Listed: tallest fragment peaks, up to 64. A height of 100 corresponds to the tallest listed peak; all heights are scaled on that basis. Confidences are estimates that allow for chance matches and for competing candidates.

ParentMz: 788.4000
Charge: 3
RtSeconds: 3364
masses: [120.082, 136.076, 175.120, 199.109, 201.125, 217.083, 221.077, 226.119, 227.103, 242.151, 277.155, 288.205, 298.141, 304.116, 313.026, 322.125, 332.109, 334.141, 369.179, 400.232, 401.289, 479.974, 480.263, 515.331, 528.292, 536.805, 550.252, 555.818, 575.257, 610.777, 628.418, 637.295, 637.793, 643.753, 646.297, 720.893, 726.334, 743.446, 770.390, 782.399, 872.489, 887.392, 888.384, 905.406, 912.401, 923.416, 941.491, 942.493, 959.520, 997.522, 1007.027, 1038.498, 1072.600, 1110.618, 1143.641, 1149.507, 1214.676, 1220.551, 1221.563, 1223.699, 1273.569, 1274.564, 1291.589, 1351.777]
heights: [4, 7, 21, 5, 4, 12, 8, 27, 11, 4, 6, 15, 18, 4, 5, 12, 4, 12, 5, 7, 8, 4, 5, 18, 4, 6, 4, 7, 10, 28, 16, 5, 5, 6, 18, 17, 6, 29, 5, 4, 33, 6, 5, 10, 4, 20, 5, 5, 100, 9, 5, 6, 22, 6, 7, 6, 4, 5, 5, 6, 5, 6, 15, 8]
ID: YSTPTTNGTPEAALSEDINLIR (confidence 99%)
Modifications: none; Elemental formula: C101H163N27O38; Calculated monoisotopic mass: 2362.1652 Da; Mass error: +5.5 ppm; Share of listed intensity explained: 68%; From protein: Signal recognition particle receptor subunit alpha (SRPRA, P08240); Taxon: Homo sapiens; Observed mass: 2362.178 Da
Peaks accounted for: 175.120 y1, 288.205 y2, 401.289 y3, 515.331 y4, 628.418 y5, 743.446 y6, 872.489 y7, 959.520 y8, 480.263 y8++, 1072.600 y9, 536.805 y9++, 1143.641 y10, 1214.676 y11, 720.893 y13++, 550.252 b5, 923.416 b9, 1149.507 b11, 1220.551 b12, 1291.589 b13, 942.493 y8-NH3, 528.292 y9-NH3++, 997.522 y19-H2O++, 334.141 b3-H2O, 905.406 b9-H2O, 1273.569 b13-H2O, 1274.564 b13-NH3, 782.399 precursor-H2O+++, 199.109 internal TP, 201.125 internal LS, 217.083 internal SE, 227.103 internal PE, 298.141 internal PEA, 332.109 internal SED, 369.179 internal PEAA, 136.076 imm Y, 1221.563 b12 M+1

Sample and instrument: The sample is from Homo sapiens. The experiment used HCD for fragmentation.